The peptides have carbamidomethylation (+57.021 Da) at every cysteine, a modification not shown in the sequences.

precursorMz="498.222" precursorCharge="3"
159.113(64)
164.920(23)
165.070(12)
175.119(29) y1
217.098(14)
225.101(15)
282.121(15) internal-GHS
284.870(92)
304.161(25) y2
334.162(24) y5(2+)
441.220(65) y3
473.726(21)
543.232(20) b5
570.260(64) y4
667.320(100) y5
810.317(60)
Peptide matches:
1. FNGHSPADPEHER | 0.99
Elemental formula: C63H89N21O22
Monoisotopic mass: 1491.6491 Da
Backbone bonds with an ion: 6 of 12

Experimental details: The proteins were cleaved with trypsin. Instrument used: Q Exactive.